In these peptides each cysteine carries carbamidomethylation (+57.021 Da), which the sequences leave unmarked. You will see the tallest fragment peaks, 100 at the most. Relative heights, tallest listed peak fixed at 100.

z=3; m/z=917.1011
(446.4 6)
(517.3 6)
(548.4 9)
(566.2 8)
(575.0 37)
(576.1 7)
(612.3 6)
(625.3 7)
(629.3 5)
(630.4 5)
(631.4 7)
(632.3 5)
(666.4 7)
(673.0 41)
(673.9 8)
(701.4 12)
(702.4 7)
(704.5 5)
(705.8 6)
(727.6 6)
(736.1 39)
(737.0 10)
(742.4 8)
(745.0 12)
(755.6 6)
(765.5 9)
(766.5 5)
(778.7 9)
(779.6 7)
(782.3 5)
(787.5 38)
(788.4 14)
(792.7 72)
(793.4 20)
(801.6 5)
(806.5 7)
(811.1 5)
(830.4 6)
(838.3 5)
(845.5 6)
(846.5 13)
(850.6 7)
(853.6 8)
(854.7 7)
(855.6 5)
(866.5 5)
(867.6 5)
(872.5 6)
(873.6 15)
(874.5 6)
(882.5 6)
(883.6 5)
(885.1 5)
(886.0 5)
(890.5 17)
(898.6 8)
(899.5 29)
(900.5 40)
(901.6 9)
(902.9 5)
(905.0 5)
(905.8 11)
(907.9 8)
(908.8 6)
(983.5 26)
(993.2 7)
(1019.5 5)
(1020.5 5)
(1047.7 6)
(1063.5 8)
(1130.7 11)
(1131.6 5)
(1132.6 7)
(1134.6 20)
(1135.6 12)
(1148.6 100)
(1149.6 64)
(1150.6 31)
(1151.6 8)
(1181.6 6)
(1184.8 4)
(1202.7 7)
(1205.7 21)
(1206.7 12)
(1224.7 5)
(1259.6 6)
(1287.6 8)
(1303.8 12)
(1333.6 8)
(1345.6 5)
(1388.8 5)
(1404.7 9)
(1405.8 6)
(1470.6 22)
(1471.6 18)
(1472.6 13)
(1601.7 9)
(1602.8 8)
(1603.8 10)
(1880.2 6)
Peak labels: 666.4 y6 | 765.5 y7 +V | 866.5 y8 +T | 1148.6 y11 +PAN | 575.0 y11^2 | 631.4 y12^2 +I | 806.5 b7 | 1181.6 b10 +TCN | 673.0 b11^2 +Y | 701.4 b12^2 +G | 745.0 b13^2 +S | 1601.7 b14 +I | 1130.7 y11-18 | 1470.6 b13-18 | 736.1 b13-18^2 | 792.7 b14-18^2 | 766.5 y7+i | 1149.6 y11+i | 1471.6 b13-18+i | 1602.8 b14+i
Top hit: VPVTDYMTCNYGSIPANTVMTSSLK
Estimated probability: 90%
Chemical formula: C118H189N29O40S3
Theoretical neutral mass: 2748.2809 Da
Error: +0.2 ppm
Precursor neutral mass: 2748.281 Da
Order taken from the database: V1-M7, T8-N10, P15-N17, M20-K25

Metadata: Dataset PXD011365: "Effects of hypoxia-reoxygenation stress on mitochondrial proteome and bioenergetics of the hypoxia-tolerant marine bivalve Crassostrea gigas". The origin of the sample is Magallana gigas. The digestion used trypsin. The fragments were produced by CID. Fragment m/z values are accurate only to about 0.5.